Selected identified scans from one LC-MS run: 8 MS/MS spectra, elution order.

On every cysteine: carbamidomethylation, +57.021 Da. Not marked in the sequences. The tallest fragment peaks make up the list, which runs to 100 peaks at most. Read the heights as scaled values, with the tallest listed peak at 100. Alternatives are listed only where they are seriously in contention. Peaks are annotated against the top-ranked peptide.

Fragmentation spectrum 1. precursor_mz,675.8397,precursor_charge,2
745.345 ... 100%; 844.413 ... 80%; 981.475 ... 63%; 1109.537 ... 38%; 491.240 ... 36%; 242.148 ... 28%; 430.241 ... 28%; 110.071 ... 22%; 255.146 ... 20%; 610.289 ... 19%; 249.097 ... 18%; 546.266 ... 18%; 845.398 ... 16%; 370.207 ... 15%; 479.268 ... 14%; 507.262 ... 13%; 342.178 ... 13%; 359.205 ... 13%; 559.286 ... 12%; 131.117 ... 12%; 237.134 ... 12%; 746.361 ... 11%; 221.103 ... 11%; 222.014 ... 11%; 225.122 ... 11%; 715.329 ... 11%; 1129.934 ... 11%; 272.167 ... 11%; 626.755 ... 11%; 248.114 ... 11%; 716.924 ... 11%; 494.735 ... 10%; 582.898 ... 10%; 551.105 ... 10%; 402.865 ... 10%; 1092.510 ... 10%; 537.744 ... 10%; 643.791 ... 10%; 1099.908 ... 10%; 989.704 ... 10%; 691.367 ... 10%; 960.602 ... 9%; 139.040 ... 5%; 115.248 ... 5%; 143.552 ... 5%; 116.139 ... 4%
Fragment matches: 272.167 (y2+ +PR), 359.205 (y3+ +S), 430.241 (y4+ +A), 559.286 (y5+ +E), 745.345 (y7+ +GE), 844.413 (y8+ +V), 981.475 (y9+ +H), 491.240 (y9++), 1109.537 (y10+ +Q), 242.148 (b2+ +IQ), 370.207 (b3+ +Q), 507.262 (b4+ +H), 255.146 (y2-NH3+), 342.178 (y3-NH3+), 1092.510 (y10-NH3+), 546.266 (y10-H2O++), 610.289 (y11-H2O++), 225.122 (b2-NH3+), 479.268 (a4+), 237.134 (int(HV)), 110.071 (immonium H)
Candidate sequences:
- IQQHVGEEASPR, 0.99
Modifications: none; Share of listed intensity explained: 70%

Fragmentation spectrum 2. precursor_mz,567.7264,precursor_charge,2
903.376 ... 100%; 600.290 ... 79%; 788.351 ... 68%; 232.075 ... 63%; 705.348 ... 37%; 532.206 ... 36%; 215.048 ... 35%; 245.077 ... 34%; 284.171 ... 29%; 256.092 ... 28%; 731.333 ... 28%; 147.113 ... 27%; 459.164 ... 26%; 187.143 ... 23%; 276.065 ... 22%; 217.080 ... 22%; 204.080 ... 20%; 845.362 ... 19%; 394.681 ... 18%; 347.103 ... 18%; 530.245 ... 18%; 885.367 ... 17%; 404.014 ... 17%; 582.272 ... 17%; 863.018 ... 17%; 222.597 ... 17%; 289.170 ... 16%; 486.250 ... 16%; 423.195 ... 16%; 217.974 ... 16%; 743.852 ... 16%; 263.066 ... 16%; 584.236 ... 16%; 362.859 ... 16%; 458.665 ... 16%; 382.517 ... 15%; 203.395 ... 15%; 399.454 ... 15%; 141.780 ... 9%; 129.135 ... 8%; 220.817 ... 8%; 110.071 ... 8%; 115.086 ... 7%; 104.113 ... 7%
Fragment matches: 147.113 (y1+ +K), 284.171 (y2+ +H), 486.250 (y4+ +AM), 600.290 (y6+ +GG), 731.333 (y7+ +M), 788.351 (y8+ +G), 394.681 (y8++), 903.376 (y9+ +D), 532.206 (y10++ +C), 232.075 (b2+ +AC), 347.103 (b3+ +D), 885.367 (y9-H2O+), 204.080 (a2+), 276.065 (int(CD)), 110.071 (immonium H)
Candidate sequences:
- ACDGMGGAMHK, 0.99
Modifications: only the fixed ones; Share of listed intensity explained: 51%

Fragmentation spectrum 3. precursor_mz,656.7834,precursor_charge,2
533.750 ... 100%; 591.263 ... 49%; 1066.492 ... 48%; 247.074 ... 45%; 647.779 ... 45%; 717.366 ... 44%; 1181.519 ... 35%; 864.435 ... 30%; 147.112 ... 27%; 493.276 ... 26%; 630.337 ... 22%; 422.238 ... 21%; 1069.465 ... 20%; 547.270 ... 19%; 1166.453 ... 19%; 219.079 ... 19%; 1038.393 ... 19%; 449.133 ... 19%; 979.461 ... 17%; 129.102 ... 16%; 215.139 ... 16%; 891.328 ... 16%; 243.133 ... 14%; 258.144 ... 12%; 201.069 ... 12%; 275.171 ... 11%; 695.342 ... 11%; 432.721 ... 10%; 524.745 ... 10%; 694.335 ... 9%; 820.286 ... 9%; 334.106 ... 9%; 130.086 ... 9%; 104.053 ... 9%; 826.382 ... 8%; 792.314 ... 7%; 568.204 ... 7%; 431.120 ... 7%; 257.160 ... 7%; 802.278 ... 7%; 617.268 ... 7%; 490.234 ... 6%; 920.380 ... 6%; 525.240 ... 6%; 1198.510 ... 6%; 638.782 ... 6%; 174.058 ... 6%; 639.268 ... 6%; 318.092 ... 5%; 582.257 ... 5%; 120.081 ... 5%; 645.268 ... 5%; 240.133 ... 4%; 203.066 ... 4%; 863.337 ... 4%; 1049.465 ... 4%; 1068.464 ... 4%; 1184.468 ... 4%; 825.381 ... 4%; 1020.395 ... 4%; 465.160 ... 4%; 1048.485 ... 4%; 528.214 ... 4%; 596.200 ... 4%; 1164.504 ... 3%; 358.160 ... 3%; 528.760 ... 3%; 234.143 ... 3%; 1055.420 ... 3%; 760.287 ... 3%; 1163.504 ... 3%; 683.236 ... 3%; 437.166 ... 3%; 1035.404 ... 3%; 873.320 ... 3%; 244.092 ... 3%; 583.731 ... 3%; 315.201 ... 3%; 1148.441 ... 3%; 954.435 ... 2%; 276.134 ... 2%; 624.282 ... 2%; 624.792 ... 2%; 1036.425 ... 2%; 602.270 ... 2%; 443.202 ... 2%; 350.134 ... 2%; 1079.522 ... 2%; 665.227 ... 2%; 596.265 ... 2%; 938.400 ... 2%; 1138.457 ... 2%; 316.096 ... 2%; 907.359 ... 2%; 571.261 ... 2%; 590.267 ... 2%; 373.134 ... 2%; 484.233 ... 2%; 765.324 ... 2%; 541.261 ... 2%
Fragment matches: 147.112 (y1+ +K), 275.171 (y2+ +Q), 422.238 (y3+ +F), 493.276 (y4+ +A), 630.337 (y5+ +H), 717.366 (y6+ +S), 864.435 (y7+ +F), 432.721 (y7++), 979.461 (y8+ +D), 490.234 (y8++), 1066.492 (y9+ +S), 533.750 (y9++), 1181.519 (y10+ +D), 591.263 (y10++), 247.074 (b2+ +MD), 334.106 (b3+ +S), 449.133 (b4+ +D), 596.200 (b5+ +F), 683.236 (b6+ +S), 820.286 (b7+ +H), 891.328 (b8+ +A), 1038.393 (b9+ +F), 1166.453 (b10+ +Q), 583.731 (b10++), 129.102 (y1-H2O+), 130.086 (y1-NH3+), 257.160 (y2-H2O+), 258.144 (y2-NH3+), 1048.485 (y9-H2O+), 1049.465 (y9-NH3+), 524.745 (y9-H2O++), 525.240 (y9-NH3++), 1163.504 (y10-H2O+), 582.257 (y10-H2O++), 316.096 (b3-H2O+), 431.120 (b4-H2O+), 665.227 (b6-H2O+), 802.278 (b7-H2O+), 873.320 (b8-H2O+), 437.166 (b8-H2O++), 1148.441 (b10-H2O+), 219.079 (a2+), 568.204 (a5+), 863.337 (a8+), 1138.457 (a10+), 647.779 (parent-H2O++), 203.066 (int(DS)), 276.134 (int(FQ)), 318.092 (int(DSD)), 350.134 (int(SDF)), 443.202 (int(FSHA)), 465.160 (int(DSDF)), 104.053 (immonium M), 120.081 (immonium F), 1164.504 (y10-H2O+ M+1)
Candidate sequences:
- MDSDFSHAFQK, 0.99
Modifications: none; Share of listed intensity explained: 77%
Likely also present: IEDQMFPSESK, charge 2, m/z 655.80; its peaks: 234.143 (y2+), 243.133 (b2+), 358.160 (b3+), 547.270 (y5+), 694.335 (y6+), 825.381 (y7+), 1068.464 (y9+)

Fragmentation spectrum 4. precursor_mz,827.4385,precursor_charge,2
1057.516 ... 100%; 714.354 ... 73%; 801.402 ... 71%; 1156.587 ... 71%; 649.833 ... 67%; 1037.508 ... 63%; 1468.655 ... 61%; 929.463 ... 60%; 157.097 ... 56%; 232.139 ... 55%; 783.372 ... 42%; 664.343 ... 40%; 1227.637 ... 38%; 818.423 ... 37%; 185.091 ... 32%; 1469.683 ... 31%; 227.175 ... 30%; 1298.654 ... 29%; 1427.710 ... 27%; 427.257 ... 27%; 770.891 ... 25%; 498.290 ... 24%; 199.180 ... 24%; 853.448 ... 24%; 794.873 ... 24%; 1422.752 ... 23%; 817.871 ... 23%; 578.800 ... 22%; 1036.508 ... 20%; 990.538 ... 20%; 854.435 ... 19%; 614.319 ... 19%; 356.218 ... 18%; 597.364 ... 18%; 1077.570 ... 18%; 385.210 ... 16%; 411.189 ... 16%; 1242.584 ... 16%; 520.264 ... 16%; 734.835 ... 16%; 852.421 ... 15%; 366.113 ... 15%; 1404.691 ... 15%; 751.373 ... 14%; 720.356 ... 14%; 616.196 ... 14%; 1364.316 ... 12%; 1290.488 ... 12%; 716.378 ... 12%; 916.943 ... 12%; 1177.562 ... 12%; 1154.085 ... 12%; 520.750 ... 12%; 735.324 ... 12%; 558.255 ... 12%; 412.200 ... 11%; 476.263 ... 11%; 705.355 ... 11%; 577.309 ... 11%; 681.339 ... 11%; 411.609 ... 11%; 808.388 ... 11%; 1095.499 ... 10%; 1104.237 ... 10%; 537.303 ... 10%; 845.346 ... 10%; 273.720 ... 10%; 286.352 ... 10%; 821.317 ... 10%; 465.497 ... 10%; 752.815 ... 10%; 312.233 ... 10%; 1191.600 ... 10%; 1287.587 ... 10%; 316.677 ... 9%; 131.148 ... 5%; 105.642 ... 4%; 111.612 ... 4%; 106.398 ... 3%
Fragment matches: 232.139 (y2+ +GR), 476.263 (y4+ +MI), 577.309 (y5+ +T), 664.343 (y6+ +S), 801.402 (y7+ +H), 929.463 (y8+ +Q), 1057.516 (y9+ +Q), 1156.587 (y10+ +V), 578.800 (y10++), 1227.637 (y11+ +A), 614.319 (y11++), 1298.654 (y12+ +A), 649.833 (y12++), 1427.710 (y13+ +E), 714.354 (y13++), 770.891 (y14++ +L), 227.175 (b2+ +LL), 356.218 (b3+ +E), 427.257 (b4+ +A), 498.290 (b5+ +A), 597.364 (b6+ +V), 990.538 (b9+ +QQH), 1077.570 (b10+ +S), 1422.752 (b13+ +TMI), 520.264 (y9-H2O++), 520.750 (y9-NH3++), 705.355 (y13-H2O++), 199.180 (a2+), 818.423 (parent-H2O++), 385.210 (int(LEAA))
Candidate sequences:
- LLEAAVQQHSTMIGR, 0.99
Modifications: none; Share of listed intensity explained: 55%

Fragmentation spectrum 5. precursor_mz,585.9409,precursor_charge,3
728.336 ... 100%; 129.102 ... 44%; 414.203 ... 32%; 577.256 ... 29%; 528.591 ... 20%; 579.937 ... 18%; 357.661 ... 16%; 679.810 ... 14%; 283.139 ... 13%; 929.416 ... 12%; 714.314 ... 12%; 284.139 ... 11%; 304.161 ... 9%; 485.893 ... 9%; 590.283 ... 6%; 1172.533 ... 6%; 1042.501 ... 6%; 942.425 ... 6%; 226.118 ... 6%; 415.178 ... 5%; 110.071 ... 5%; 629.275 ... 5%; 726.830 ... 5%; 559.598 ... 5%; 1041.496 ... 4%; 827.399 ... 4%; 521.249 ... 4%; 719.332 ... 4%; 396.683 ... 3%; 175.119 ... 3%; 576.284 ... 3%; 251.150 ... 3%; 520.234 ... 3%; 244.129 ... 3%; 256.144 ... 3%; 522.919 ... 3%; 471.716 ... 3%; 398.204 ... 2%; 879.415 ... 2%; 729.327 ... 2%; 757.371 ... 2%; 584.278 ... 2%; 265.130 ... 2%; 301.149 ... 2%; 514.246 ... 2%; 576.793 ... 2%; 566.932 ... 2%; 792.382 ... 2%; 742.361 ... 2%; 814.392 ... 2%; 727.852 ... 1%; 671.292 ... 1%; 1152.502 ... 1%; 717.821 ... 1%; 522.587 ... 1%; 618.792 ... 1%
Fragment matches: 175.119 (y1+ +R), 304.161 (y2+ +E), 520.234 (y4+ +SE), 577.256 (y5+ +G), 714.314 (y6+ +H), 357.661 (y6++), 827.399 (y7+ +L), 414.203 (y7++), 942.425 (y8+ +D), 471.716 (y8++), 1041.496 (y9+ +V), 521.249 (y9++), 1172.533 (y10+ +M), 679.810 (y11++ +W), 728.336 (y12++ +P), 485.893 (y12+++), 792.382 (y13++ +K), 528.591 (y13+++), 566.932 (y14+++ +D), 301.149 (b3+ +GDK), 398.204 (b4+ +P), 584.278 (b5+ +W), 814.392 (b7+ +MV), 929.416 (b8+ +D), 1042.501 (b9+ +L), 590.283 (b10++ +H), 618.792 (b11++ +G), 726.830 (b13++ +SE), 671.292 (y11-NH3++), 719.332 (y12-H2O++), 283.139 (b3-H2O+), 717.821 (b13-H2O++), 579.937 (parent-H2O+++), 244.129 (int(DK)), 251.150 (int(LH)), 256.144 (int(PW-CO)), 284.139 (int(PW)), 415.178 (int(PWM)), 514.246 (int(PWMV)), 629.275 (int(PWMVD)), 742.361 (int(PWMVDL)), 110.071 (immonium H)
Candidate sequences:
- GDKPWMVDLHGSEER, 0.99
Modifications: none; Share of listed intensity explained: 84%

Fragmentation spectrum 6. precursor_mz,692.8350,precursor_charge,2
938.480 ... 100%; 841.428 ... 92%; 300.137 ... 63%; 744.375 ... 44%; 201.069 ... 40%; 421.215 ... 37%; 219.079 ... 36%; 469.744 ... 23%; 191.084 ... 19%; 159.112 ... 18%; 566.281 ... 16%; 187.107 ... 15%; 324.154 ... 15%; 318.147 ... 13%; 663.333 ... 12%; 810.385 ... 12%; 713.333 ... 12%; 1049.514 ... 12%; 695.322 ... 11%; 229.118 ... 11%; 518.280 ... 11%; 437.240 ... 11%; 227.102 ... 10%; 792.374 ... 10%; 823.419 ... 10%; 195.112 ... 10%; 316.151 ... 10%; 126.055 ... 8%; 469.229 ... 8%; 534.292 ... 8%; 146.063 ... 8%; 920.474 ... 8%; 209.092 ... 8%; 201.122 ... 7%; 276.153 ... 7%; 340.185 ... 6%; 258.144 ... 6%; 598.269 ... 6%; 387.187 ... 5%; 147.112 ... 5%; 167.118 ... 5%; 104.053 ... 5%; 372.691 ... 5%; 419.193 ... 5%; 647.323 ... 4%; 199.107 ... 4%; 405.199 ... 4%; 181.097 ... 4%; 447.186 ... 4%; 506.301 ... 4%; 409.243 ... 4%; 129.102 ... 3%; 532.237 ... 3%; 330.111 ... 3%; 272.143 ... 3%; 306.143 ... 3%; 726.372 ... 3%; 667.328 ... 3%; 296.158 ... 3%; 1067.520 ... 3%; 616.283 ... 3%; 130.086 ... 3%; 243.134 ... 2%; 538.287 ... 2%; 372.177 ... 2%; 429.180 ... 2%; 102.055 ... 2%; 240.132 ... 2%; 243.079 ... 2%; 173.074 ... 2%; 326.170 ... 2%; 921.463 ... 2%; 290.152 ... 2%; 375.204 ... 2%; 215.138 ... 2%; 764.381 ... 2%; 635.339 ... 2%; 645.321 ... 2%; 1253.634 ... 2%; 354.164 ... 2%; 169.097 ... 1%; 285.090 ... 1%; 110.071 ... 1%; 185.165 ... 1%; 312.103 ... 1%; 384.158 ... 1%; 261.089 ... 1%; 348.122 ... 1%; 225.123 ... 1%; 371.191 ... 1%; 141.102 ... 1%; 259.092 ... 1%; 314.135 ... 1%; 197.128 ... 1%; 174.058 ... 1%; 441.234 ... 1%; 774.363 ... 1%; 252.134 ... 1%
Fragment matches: 147.112 (y1+ +K), 276.153 (y2+ +E), 405.199 (y3+ +E), 518.280 (y4+ +L), 647.323 (y5+ +E), 744.375 (y6+ +P), 372.691 (y6++), 841.428 (y7+ +P), 421.215 (y7++), 938.480 (y8+ +P), 469.744 (y8++), 1067.520 (y9+ +E), 219.079 (b2+ +MS), 318.147 (b3+ +V), 447.186 (b4+ +E), 129.102 (y1-H2O+), 130.086 (y1-NH3+), 258.144 (y2-H2O+), 387.187 (y3-H2O+), 726.372 (y6-H2O+), 823.419 (y7-H2O+), 920.474 (y8-H2O+), 1049.514 (y9-H2O+), 201.069 (b2-H2O+), 300.137 (b3-H2O+), 429.180 (b4-H2O+), 191.084 (a2+), 290.152 (a3+), 419.193 (a4+), 159.112 (int(SV-CO)), 167.118 (int(PP-CO)), 169.097 (int(SV-H2O)), 187.107 (int(SV)), 195.112 (int(PP)), 199.107 (int(EP-CO)), 201.122 (int(VE-CO)), 209.092 (int(EP-H2O)), 215.138 (int(EL-CO)), 225.123 (int(EL-H2O)), 227.102 (int(EP)), 229.118 (int(VE)), 243.134 (int(EL)), 259.092 (int(EE)), 306.143 (int(EPP-H2O)), 316.151 (int(SVE)), 324.154 (int(EPP)), 326.170 (int(VEP)), 340.185 (int(PEL)), 354.164 (int(ELE-H2O)), 372.177 (int(ELE)), 437.240 (int(PPEL)), 469.229 (int(PELE)), 534.292 (int(PPPEL)), 566.281 (int(PPELE)), 598.269 (int(PELEE)), 663.333 (int(PPPELE)), 695.322 (int(PPELEE)), 102.055 (immonium E), 104.053 (immonium M)
Candidate sequences:
- MSVEPPPELEEK, 0.99
Modifications: none; Share of listed intensity explained: 87%

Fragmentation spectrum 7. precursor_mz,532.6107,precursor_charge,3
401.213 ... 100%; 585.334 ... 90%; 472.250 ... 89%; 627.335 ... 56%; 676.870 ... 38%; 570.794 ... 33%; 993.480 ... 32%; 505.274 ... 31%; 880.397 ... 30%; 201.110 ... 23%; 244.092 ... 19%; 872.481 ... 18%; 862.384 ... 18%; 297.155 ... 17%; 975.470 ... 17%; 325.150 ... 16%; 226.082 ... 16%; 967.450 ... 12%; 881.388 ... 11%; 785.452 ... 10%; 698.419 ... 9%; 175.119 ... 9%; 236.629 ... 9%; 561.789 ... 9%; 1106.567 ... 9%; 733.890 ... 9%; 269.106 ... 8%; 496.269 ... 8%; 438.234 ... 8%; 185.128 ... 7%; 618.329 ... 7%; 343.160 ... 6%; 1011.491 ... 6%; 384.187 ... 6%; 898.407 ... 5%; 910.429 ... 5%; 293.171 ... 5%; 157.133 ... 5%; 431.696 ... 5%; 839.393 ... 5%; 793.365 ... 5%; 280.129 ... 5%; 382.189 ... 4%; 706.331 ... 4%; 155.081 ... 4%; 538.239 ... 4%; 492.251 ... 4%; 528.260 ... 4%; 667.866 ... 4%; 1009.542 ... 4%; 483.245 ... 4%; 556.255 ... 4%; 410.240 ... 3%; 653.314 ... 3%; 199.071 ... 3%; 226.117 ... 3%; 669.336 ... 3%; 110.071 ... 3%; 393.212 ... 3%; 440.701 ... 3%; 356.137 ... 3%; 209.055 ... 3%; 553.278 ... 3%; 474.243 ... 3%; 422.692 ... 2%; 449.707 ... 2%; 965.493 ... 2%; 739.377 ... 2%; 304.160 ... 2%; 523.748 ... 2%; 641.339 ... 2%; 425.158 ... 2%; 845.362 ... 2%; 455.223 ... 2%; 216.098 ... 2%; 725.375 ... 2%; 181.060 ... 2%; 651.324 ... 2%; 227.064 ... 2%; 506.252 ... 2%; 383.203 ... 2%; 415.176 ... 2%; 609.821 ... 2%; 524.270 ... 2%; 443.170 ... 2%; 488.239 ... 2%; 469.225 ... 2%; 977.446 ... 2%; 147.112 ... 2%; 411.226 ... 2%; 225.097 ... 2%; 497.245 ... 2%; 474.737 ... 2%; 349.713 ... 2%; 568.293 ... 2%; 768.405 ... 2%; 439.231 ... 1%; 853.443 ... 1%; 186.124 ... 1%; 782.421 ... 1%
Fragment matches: 175.119 (y1+ +R), 304.160 (y2+ +E), 401.213 (y3+ +P), 201.110 (y3++), 472.250 (y4+ +A), 236.629 (y4++), 585.334 (y5+ +L), 293.171 (y5++), 698.419 (y6+ +I), 349.713 (y6++), 785.452 (y7+ +S), 872.481 (y8+ +S), 1009.542 (y9+ +H), 505.274 (y9++), 570.794 (y10++ +M), 627.335 (y11++ +L), 676.870 (y12++ +V), 733.890 (y13++ +N), 244.092 (b2+ +EN), 343.160 (b3+ +V), 898.407 (b8+), 449.707 (b8++), 1011.491 (b9+ +I), 506.252 (b9++), 383.203 (y3-H2O+), 384.187 (y3-NH3+), 455.223 (y4-NH3+), 496.269 (y9-H2O++), 561.789 (y10-H2O++), 618.329 (y11-H2O++), 667.866 (y12-H2O++), 725.375 (y13-NH3++), 226.082 (b2-H2O+), 227.064 (b2-NH3+), 325.150 (b3-H2O+), 438.234 (b4-H2O+), 706.331 (b6-H2O+), 793.365 (b7-H2O+), 880.397 (b8-H2O+), 881.388 (b8-NH3+), 440.701 (b8-H2O++), 993.480 (b9-H2O+), 497.245 (b9-H2O++), 1106.567 (b10-H2O+), 216.098 (a2+), 157.133 (int(LA-CO)), 185.128 (int(LA)), 225.097 (int(HS)), 269.106 (int(MH)), 356.137 (int(MHS)), 382.189 (int(LMH)), 443.170 (int(MHSS)), 469.225 (int(LMHS)), 110.071 (immonium H)
Candidate sequences:
- ENVLMHSSILAPER, 0.99
Modifications: none; Share of listed intensity explained: 82%

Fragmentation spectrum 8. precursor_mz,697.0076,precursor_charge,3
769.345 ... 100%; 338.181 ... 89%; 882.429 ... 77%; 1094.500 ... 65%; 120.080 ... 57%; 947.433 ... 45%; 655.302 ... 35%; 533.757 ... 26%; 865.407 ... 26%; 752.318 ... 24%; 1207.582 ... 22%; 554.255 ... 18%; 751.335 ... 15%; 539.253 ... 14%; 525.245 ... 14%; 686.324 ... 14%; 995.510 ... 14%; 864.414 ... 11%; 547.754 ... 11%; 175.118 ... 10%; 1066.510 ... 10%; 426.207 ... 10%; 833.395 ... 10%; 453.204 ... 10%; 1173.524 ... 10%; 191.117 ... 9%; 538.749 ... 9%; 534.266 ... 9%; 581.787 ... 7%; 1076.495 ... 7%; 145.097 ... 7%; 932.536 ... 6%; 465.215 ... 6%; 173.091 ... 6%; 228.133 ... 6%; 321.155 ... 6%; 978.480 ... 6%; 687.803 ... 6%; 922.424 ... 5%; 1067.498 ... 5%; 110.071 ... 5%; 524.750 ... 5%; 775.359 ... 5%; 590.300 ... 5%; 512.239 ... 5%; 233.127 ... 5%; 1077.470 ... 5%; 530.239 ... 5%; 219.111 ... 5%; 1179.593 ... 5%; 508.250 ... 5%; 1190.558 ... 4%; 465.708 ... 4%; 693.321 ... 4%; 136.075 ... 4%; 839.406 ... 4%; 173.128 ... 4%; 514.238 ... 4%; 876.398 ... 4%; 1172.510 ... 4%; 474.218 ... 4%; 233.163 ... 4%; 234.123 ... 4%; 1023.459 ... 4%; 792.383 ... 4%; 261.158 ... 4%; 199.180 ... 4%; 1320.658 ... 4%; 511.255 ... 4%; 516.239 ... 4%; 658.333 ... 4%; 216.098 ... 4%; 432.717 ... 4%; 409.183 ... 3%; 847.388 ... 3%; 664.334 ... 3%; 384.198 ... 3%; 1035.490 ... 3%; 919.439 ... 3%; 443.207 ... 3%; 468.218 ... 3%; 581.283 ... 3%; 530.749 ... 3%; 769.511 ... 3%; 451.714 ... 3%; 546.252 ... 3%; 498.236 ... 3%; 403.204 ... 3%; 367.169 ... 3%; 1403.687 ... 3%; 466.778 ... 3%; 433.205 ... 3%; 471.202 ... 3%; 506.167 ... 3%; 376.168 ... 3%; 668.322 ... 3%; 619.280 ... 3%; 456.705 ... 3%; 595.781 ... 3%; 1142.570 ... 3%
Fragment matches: 175.118 (y1+ +R), 338.181 (y2+ +Y), 453.204 (y3+ +D), 554.255 (y4+ +T), 655.302 (y5+ +T), 769.345 (y6+ +N), 882.429 (y7+ +L), 995.510 (y8+ +L), 1142.570 (y9+ +F), 1403.687 (y11+ +FN), 173.091 (b2+ +AT), 539.253 (b6+), 686.324 (b7+ +F), 833.395 (b8+ +F), 947.433 (b9+ +N), 474.218 (b9++), 1094.500 (b10+ +F), 547.754 (b10++), 1207.582 (b11+ +L), 1320.658 (b12+ +L), 321.155 (y2-NH3+), 751.335 (y6-H2O+), 752.318 (y6-NH3+), 376.168 (y6-H2O++), 864.414 (y7-H2O+), 865.407 (y7-NH3+), 432.717 (y7-H2O++), 433.205 (y7-NH3++), 978.480 (y8-NH3+), 465.215 (b9-H2O++), 465.708 (b9-NH3++), 1076.495 (b10-H2O+), 1077.470 (b10-NH3+), 538.749 (b10-H2O++), 1190.558 (b11-NH3+), 595.781 (b11-NH3++), 145.097 (a2+), 658.333 (a7+), 919.439 (a9+), 1066.510 (a10+), 1179.593 (a11+), 216.098 (int(NT)), 228.133 (int(LN)), 233.163 (int(FL-CO)), 261.158 (int(FL)), 367.169 (int(GTAH)), 409.183 (int(FFN)), 110.071 (immonium H), 120.080 (immonium F), 136.075 (immonium Y)
Candidate sequences:
- ATGTAHFFNFLLNTTDYR, 0.98
Modifications: none; Share of listed intensity explained: 76%

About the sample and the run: The sample: run type: standard. Peptide fragmentation: HCD. Source: synthetic peptides.